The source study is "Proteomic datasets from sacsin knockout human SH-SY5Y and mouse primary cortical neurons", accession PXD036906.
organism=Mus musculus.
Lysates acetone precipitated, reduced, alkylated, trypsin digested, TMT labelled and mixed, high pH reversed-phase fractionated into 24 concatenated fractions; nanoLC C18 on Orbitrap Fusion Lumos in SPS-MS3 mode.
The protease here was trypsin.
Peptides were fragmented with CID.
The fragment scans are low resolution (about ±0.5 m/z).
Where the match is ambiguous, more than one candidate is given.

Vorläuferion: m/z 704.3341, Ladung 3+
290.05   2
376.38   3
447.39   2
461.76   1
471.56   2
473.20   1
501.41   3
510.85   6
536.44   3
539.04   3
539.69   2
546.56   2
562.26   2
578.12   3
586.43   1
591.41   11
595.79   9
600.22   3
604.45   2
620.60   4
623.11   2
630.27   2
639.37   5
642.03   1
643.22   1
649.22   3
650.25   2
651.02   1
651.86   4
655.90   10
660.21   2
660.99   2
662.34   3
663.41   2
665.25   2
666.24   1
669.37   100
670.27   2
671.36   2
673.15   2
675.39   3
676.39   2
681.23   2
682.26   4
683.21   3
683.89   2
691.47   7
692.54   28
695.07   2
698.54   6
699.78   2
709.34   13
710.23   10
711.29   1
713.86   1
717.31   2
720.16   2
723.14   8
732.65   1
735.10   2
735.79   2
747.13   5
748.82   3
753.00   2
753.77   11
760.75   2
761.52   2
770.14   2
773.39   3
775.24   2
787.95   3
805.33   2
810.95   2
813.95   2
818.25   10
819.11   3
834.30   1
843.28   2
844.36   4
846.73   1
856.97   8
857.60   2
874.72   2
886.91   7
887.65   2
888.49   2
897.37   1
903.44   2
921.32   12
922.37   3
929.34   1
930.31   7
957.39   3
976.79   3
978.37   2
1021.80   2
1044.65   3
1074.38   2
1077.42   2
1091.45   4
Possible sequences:
1) [TMT6plex]-SQTYPDVGLSNEDWDR - 99%
Elemental formula: C88[13C]4H136N23[15N]O33 | Precursor mass error: -0.1 ppm | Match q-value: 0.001 | Protein match: Glutamate receptor-interacting protein 1 (Grip1, Q925T6) | Location: 853-868 | Measured neutral mass: 2109.980 Da
Peak assignments: b4 (709.34) | y7 (921.32) | y4 (591.41) | b13 2+ (818.25) | y10 2+ or b9 2+ (595.79) | b10 2+ (639.37) | y9 (1091.45) | y7 isotope (922.37)